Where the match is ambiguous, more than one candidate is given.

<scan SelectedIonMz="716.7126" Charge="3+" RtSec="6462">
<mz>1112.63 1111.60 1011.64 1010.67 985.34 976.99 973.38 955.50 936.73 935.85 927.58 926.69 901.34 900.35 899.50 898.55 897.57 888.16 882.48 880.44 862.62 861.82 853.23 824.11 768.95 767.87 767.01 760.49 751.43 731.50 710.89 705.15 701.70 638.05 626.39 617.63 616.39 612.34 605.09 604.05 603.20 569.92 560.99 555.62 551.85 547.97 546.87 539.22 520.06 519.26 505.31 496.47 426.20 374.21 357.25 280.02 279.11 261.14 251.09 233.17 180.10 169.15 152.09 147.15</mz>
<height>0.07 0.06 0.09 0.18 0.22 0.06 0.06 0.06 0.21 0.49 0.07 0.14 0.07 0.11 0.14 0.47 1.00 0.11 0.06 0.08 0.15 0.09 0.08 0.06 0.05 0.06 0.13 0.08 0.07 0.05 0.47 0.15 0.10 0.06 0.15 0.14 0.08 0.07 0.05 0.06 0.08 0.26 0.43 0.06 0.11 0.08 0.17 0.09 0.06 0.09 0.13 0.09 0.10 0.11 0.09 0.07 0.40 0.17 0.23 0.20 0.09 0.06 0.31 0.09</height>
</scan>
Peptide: [Acetyl]-HVFWGSGSHTLPALLENLK
Confidence in the match: fair
Peak labels: 147.15 y1, 152.09 a1, 180.10 b1, 251.09 a2, 261.14 b2-H2O, 279.11 b2, 357.25 y3-NH3, 374.21 y3, 426.20 b3, 519.26 b9++, 560.99 b10-H2O++, 569.92 b10++, 612.34 b4, 616.39 y5, 626.39 b11++, 731.50 y14-H2O++, 767.01 b14++, 861.82 y16++, 880.44 y8-NH3, 882.48 b8-H2O, 888.16 b16++, 897.57 y8, 898.55 y8 isotope, 926.69 y17-H2O++, 935.85 y17++, 985.34 y18++, 1010.67 y9, 1011.64 y9 isotope, 1111.60 y10

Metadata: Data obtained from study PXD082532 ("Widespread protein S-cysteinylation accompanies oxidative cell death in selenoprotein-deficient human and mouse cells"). Species in the dataset: Homo sapiens and Mus musculus. The sample: extract: in-gel tryptic digest. Enzyme used for proteolysis: trypsin. The fragmentation method was HCD, and the measurements were made on Orbitrap Fusion Lumos. Fragment tolerance: 0.5 m/z.